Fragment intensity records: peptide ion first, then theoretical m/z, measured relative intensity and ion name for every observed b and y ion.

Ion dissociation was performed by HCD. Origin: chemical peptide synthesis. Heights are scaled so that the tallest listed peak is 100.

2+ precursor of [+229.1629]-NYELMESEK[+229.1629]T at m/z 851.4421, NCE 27
344.213 30 "b1"
477.323 29 "y2"
507.276 18 "b2"
606.366 12 "y3"
636.319 57 "b3"
693.398 38 "y4"
749.403 45 "b4"
791.913 100 "b9(2+)"
822.441 36 "y5"
880.444 31 "b5"
953.481 40 "y6"
1009.486 38 "b6"
1066.565 42 "y7"
1096.518 12 "b7"
1195.608 27 "y8"
1225.561 29 "b8"
1358.671 33 "y9"

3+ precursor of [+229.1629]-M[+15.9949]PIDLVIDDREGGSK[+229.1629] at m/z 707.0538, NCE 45
376.276 40 "y1"
377.206 31 "b1"
431.751 81 "y6(2+)"
463.308 20 "y2"
474.258 2 "b2"
489.264 100 "y7(2+)"
520.329 25 "y3"
546.778 6 "y8(2+)"
577.351 72 "y4"
587.342 2 "b3"
603.320 6 "y9(2+)"
652.854 4 "y10(2+)"
702.369 19 "b4"
706.393 53 "y5"
707.384 27 "b10(2+)"
709.396 34 "y11(2+)"
766.910 8 "y12(2+)"
800.416 2 "b12(2+)"
815.453 7 "b5"
862.494 11 "y6"
871.978 16 "y14(2+)"
977.521 14 "y7"
1092.548 5 "y8"
1205.632 8 "y9"
1304.701 5 "y10"
1417.785 4 "y11"
1743.878 3 "b14"

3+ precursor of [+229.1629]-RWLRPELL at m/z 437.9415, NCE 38
132.102 100 "y1"
193.639 55 "b1(2+)"
245.186 18 "y2"
286.679 9 "b2(2+)"
343.221 41 "b3(2+)"
386.271 18 "b1"
421.272 23 "b4(2+)"
469.798 14 "b5(2+)"
471.281 18 "y4"
534.319 77 "b6(2+)"
590.861 5 "b7(2+)"
627.382 14 "y5"
685.435 9 "b3"
740.466 14 "y6"
926.546 18 "y7"

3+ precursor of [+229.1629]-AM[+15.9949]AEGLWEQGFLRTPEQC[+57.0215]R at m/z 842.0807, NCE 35
175.119 100 "y1"
301.207 65 "b1"
335.150 15 "y2"
345.155 4 "y5(2+)"
448.243 12 "b2"
463.208 62 "y3"
519.280 8 "b3"
592.251 4 "y4"
603.806 4 "y9(2+)"
632.317 8 "y10(2+)"
648.322 12 "b4"
689.304 85 "y5"
696.346 77 "y11(2+)"
705.344 38 "b5"
760.867 8 "y12(2+)"
790.351 50 "y6"
818.428 69 "b6"
853.907 12 "y13(2+)"
867.945 4 "b13(2+)"
910.449 8 "y14(2+)"
918.469 4 "b14(2+)"
938.960 46 "y15(2+)"
966.996 8 "b15(2+)"
1003.481 23 "y16(2+)"
1004.507 35 "b7"
1031.517 12 "b16(2+)"
1039.000 62 "y17(2+)"
1059.536 8 "y8"
1095.546 8 "b17(2+)"
1133.550 19 "b8"
1175.562 8 "b18(2+)"

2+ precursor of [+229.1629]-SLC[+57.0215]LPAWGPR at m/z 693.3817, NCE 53
175.119 42 "y1"
272.172 15 "y2"
317.202 89 "b1"
329.193 15 "y3"
430.286 59 "b2"
515.273 7 "y4"
590.317 100 "b3"
683.362 12 "y6"
703.401 27 "b4"
956.477 4 "y8"

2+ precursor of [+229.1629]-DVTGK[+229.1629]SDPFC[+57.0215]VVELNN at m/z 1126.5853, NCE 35
133.061 6 "y1"
247.104 22 "y2"
345.197 34 "b1"
360.188 6 "y3"
444.266 16 "b2"
545.313 12 "b3"
602.335 3 "b4"
629.856 6 "b8(2+)"
703.390 25 "b9(2+)"
783.405 100 "b10(2+)"
832.940 69 "b11(2+)"
882.474 56 "b12(2+)"
946.995 72 "b13(2+)"
959.593 6 "b5"
1003.537 16 "b14(2+)"
1046.625 3 "b6"
1060.559 6 "b15(2+)"
1161.652 47 "b7"
1405.773 3 "b9"

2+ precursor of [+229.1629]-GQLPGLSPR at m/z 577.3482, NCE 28
175.119 28 "y1"
272.172 26 "y2"
287.192 22 "b1"
359.204 7 "y3"
415.250 78 "b2"
472.288 3 "y4"
528.334 100 "b3"
625.387 3 "b4"
626.362 74 "y6"
682.409 57 "b5"
739.446 20 "y7"
795.493 43 "b6"
867.505 11 "y8"
882.525 60 "b7"